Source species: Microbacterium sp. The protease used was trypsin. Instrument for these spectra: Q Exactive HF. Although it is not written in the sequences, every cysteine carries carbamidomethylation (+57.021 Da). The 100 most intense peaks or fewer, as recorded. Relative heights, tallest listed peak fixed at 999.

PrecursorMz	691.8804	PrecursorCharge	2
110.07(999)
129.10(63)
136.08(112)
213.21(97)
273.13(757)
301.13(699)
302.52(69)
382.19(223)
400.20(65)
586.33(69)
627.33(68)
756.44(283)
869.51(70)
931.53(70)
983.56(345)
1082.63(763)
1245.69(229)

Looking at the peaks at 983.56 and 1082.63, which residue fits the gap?
The separation is 99.07, consistent with valine (V) at residue mass 99.07.

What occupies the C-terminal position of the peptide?
R (arginine).

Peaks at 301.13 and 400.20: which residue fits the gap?
The gap equals 99.07 and corresponds to valine (V), which has a residue mass of 99.07.

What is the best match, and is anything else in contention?
HYVNLGIAAATPR, 0.99

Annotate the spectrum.
110.07 -> immonium H, 1082.63 -> y11, 273.13 -> a2, 301.13 -> b2, 983.56 -> y10, 756.44 -> y8, 1245.69 -> y12, 382.19 -> b3-H2O, 136.08 -> immonium Y, 869.51 -> y9, 586.33 -> y6, 627.33 -> b5, 400.20 -> b3

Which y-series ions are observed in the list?
y6, y8, y9, y10, y11 and y12.

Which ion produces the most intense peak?
m/z 110.07 = immonium H; the immonium ion of histidine.

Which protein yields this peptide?
Dihydrolipoamide acetyltransferase component of pyruvate dehydrogenase complex (NS220_01815, A0A147F0Z0, Microbacterium testaceum), residues 306 to 318; it is shared, with other genes numbering 7.

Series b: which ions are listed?
b2, b3 and b5.